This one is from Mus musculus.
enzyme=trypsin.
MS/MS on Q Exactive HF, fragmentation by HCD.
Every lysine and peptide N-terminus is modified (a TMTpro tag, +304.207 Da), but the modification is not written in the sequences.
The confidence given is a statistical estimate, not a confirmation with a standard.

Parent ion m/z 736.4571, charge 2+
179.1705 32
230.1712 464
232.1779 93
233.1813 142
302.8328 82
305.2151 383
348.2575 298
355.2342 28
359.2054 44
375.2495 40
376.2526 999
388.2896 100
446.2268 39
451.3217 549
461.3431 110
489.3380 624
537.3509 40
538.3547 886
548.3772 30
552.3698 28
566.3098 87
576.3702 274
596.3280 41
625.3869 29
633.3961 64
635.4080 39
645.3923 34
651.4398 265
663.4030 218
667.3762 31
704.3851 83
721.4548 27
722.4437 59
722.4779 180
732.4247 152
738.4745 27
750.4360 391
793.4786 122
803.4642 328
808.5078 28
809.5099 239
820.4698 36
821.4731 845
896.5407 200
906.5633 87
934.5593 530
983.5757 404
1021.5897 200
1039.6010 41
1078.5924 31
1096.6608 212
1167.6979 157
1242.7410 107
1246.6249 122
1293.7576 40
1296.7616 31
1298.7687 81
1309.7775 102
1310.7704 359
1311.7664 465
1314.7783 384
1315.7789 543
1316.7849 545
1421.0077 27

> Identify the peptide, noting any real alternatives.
{"AISSSAISK": "very high, 99%"}

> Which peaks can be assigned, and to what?
| m/z | ion |
|---|---|
| 305.2151 | intact tag |
| 348.2575 | a1 |
| 376.2526 | b1 |
| 451.3217 | y1 |
| 461.3431 | a2 |
| 489.3380 | b2 |
| 538.3547 | y2 |
| 548.3772 | a3 |
| 576.3702 | b3 |
| 635.4080 | a4 |
| 645.3923 | b4-H2O |
| 651.4398 | y3 |
| 663.4030 | b4 |
| 722.4437 | a5 |
| 722.4779 | y4 |
| 732.4247 | b5-H2O |
| 750.4360 | b5 |
| 793.4786 | a6 |
| 803.4642 | b6-H2O |
| 809.5099 | y5 |
| 821.4731 | b6 |
| 896.5407 | y6 |
| 906.5633 | a7 |
| 934.5593 | b7 |
| 983.5757 | y7 |
| 1021.5897 | b8 |
| 1096.6608 | y8 |

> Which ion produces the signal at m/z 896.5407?
mz=896.5407; ion=y6; description=the last 6 residues (SSAISK), charge 1+

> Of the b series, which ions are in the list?
b1, b2, b3, b4, b5, b6, b7 and b8.